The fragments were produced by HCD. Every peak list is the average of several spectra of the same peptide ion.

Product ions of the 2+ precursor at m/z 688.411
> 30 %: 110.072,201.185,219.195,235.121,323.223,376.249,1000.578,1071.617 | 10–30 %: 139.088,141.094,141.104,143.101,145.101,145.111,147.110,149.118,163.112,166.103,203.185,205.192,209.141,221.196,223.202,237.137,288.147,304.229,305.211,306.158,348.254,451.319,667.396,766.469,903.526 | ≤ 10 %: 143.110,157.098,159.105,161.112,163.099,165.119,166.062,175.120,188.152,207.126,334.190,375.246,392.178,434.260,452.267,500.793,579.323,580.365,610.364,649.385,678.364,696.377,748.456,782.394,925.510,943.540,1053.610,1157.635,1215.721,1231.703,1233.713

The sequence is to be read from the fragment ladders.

The precursor's neutral mass is 1374.807 Da, given m/z 688.411 and charge 2+.

y ladder, starting at 19.018 for water plus a proton, read from the C-terminus:
y1 451.319: +432.301 = K(+304.21)
y2 580.365: +129.046 = E
y3 667.396: +87.031 = S
y4 766.469: +99.073 = V
y5 903.526: +137.057 = H
y6 1000.578: +97.052 = P
Spacing between the final y ion and MH+: 375.24 = A with the terminal +304.21

b ladder (N-terminus first), start = proton (1.007):
b1 376.249: +375.242 = A with the terminal +304.21
b3 610.364: +234.115 = a gap (could be A + Y, or F + S, or H + P, in either order)
b ion 925.510: +315.146 = a gap, left open
Subtract the last b ion from the whole peptide (MH+, less water): 432.29 = K(+304.21)

matched_peptide = [+304.2054]-APHVSEK[+304.2054]; calculated_mass = 1374.808 Da.

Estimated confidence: confident, 99%
Peak identities:
H immonium 110.072
whole tag 305.211
internal-PHV 334.190
a1 348.254
b1 376.249
y1 451.319
y5++ 452.267
y6++ 500.793
y2 580.365
b3 610.364
y3-H2O 649.385
y3 667.396
y4-H2O 748.456
y4 766.469
y5 903.526
b6 925.510
y6 1000.578